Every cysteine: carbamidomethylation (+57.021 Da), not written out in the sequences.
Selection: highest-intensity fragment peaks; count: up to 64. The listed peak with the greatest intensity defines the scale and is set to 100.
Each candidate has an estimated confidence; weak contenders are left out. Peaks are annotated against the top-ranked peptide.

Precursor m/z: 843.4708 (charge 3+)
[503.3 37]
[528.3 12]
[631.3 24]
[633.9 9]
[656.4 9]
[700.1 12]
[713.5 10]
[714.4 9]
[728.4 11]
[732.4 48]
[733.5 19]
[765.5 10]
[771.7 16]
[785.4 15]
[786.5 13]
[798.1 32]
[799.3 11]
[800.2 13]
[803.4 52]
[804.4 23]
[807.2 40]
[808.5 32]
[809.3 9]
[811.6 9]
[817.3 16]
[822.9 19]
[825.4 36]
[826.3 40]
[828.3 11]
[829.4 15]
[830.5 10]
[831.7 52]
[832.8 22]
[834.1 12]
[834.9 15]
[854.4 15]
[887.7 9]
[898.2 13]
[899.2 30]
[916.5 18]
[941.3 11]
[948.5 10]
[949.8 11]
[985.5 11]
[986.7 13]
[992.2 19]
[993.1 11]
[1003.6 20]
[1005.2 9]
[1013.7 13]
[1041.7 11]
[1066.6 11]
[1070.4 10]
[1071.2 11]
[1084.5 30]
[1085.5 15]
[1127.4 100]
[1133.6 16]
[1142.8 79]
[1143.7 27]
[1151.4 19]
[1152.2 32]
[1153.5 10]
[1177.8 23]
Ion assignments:
mz,ion
503.3,y(4)
631.3,y(5) +Q
732.4,y(6) +T
803.4,y(7) +A
916.5,y(8) +L
1003.6,y(9) +S
528.3,b(5)
656.4,b(6) +Q
985.5,b(9) +DTL
1084.5,b(10) +V
807.2,b(15)(2+)
899.2,b(17)(2+) +LA
949.8,b(18)(2+) +T
1013.7,b(19)(2+) +Q
1127.4,b(21)(2+) +NL
1177.8,b(22)(2+) +T
785.4,y(7)-18
1066.6,b(10)-18
798.1,b(15)-18(2+)
733.5,y(6) M+1
804.4,y(7) M+1
1085.5,b(10) M+1
Candidate sequences:
#1 LISDVQDTLVSLLQSLATQNLTR | confident
Modifications: none
Matched intensity: 45%
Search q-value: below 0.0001
Precursor neutral mass: 2527.391 Da
Residues whose order the peaks leave open: L1-V5, D7-L9, S11-Q14, N20-L21

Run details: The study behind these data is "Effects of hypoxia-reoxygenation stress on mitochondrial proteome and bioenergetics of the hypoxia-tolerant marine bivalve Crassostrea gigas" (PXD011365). The sample was obtained from Magallana gigas. Sample conditions: material: gill mitochondria; extract: phosphoprotein-enriched mitochondrial proteins. Protein digestion was performed with trypsin. Fragmentation type: CID. Fragments were measured at unit resolution, so match them within 0.5 m/z.